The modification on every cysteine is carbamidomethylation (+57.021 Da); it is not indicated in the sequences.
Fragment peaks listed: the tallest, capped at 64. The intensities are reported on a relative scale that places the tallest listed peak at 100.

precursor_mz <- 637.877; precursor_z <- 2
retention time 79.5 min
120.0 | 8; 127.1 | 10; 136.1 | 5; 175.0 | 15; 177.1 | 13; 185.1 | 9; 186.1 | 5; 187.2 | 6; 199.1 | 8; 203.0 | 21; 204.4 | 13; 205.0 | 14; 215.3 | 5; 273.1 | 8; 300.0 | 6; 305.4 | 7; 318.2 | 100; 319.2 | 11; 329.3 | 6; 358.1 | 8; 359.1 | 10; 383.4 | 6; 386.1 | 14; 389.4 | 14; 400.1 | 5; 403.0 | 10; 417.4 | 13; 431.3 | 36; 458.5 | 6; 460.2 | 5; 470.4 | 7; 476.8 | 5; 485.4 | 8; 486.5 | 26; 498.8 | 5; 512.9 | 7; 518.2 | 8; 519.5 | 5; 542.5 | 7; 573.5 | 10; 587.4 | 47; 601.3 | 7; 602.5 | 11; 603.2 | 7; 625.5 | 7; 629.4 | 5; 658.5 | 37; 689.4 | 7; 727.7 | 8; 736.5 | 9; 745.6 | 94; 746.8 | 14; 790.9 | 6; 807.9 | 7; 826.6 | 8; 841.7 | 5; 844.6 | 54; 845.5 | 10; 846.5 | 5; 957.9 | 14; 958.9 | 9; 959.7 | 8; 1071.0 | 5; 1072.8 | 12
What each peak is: y1 at 175.0 | a2 at 177.1 | b2-H2O at 187.2 | b2 at 205.0 | b3 at 318.2 | y3 at 389.4 | b4 at 431.3 | y4 at 486.5 | y5 at 587.4 | y6 at 658.5 | y7-H2O at 727.7 | y7 at 745.6 | y7 M+1 at 746.8 | y8-H2O at 826.6 | y8 at 844.6 | y8 M+1 at 845.5 | y9 at 957.9 | y9 M+1 at 958.9 | y10 at 1071.0 | a11 at 1072.8
Top candidate: GFLLVSATPLTR (confident)
Modifications: none; Molecular formula: C59H99N15O16; Calculated monoisotopic mass: 1273.7394 Da; Share of listed intensity explained: 61%; Backbone bonds with an ion: 9 of 11; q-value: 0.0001; Protein match: Lipoyl synthase (lipA, A9W6I4); Species: Methylorubrum extorquens

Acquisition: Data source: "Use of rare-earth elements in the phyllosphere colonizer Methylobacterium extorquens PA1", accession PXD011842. Organism of origin: Methylorubrum extorquens PA1. Experimental condition: strain: PA1; material: bacterial cells. Proteins were subjected to digestion with trypsin. Instrument: Orbitrap Fusion, HCD. Fragment m/z values are accurate only to about 0.5.